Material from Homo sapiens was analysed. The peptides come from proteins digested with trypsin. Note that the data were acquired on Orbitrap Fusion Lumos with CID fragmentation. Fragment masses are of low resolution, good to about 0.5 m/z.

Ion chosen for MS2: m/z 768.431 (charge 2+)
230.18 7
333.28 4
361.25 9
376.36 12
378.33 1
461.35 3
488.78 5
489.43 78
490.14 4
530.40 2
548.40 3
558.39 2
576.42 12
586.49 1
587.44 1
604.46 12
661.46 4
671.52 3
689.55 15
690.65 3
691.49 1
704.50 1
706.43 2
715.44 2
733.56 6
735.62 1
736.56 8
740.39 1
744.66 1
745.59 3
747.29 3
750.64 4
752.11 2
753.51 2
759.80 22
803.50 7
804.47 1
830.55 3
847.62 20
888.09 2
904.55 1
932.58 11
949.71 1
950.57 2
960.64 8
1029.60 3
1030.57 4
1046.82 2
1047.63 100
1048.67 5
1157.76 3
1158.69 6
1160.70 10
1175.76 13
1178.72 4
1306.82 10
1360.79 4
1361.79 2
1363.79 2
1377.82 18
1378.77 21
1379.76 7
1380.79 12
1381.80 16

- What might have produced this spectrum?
  [+229.1629]-MQSINEDLK[+229.1629] (99%)

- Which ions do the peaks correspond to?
  333.28  a1+
361.25  b1+
376.36  y1+
461.35  a2+
489.43  y2+
548.40  a3+
558.39  b3-H2O+
576.42  b3+
604.46  y3+
661.46  a4+
671.52  b4-H2O+
689.55  b4+
690.65  b4+ isotope
715.44  y4-H2O+
733.56  y4+
759.80  precursor-H2O++
803.50  b5+
804.47  b5+ isotope
830.55  y5-NH3+
847.62  y5+
932.58  b6+
960.64  y6+
1047.63  y7+ or b7+
1157.76  y8-H2O+
1158.69  y8-NH3+
1160.70  b8+
1175.76  y8+

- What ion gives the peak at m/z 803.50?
  Ion b5+ is the peak at m/z 803.50: the first 5 residues (MQSIN), charge 1+.

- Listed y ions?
  y1, y2, y3, y4, y5, y6 and y8.

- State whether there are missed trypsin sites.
  No, none.